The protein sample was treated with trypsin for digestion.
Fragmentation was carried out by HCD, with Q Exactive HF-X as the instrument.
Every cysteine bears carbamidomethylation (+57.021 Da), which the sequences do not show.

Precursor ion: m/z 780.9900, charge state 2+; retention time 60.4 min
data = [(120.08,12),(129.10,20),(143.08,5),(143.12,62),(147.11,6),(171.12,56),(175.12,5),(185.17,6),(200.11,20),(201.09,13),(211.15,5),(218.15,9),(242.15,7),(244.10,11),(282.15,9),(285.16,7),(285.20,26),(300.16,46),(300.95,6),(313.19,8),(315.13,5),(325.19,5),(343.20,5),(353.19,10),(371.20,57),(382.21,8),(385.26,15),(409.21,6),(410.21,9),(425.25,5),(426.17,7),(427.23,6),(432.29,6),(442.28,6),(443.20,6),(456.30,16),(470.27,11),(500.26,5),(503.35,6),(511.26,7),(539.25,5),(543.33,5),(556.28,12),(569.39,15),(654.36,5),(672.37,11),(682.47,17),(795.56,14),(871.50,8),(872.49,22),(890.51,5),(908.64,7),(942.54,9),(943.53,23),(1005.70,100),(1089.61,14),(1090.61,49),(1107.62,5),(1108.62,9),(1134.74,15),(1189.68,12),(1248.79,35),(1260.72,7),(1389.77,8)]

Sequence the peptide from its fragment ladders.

Precursor m/z = 780.9900, charge = 2+, neutral mass = 1559.965 Da.

y ions, from the C-terminus, starting at water plus a proton (19.018):
y1 175.12: +156.10 = R
y3 385.26: +210.14 = tentatively L/I + P, order unknown
y4 456.30: +71.04 = A
y5 569.39: +113.09 = L/I
y6 682.47: +113.08 = L/I
y7 795.56: +113.09 = L/I
y8 908.64: +113.08 = L/I
y9 1005.70: +97.06 = P
y10 1134.74: +129.04 = E
y11 1248.79: +114.05 = N
The gap from the last y ion to the whole peptide (MH+) is 312.18, which corresponds to tentatively R + R

Here is the b series, read from the N-terminus and starting from a proton (1.007):
b2 143.08: +142.07 = tentatively A + A
b3 200.11: +57.03 = G
b4 313.19: +113.08 = L/I
b6 556.28: +243.09 = tentatively D + Q, or E + N, or G + W, order unknown

Together the steps give <142.07>GLNEPLLLLA<210.14>R, with each open stretch written as its mass. Any L could be I.

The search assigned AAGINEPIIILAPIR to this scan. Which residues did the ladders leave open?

AA accounts for the 142.07 gap (calc. 142.074).
PI accounts for the 210.14 gap (calc. 210.137).
Peptide mass: 1559.940 Da (calculated).

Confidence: 99%
Assignments: 175.12 = y1, 385.26 = y3, 456.30 = y4, 569.39 = y5, 682.47 = y6, 795.56 = y7, 908.64 = y8, 1005.70 = y9, 503.35 = y9(2+), 1134.74 = y10, 1248.79 = y11, 143.08 = b2, 200.11 = b3, 313.19 = b4, 556.28 = b6, 410.21 = b5-17, 285.20 = a4, 242.15 = int(AGI), 285.16 = int(GIN)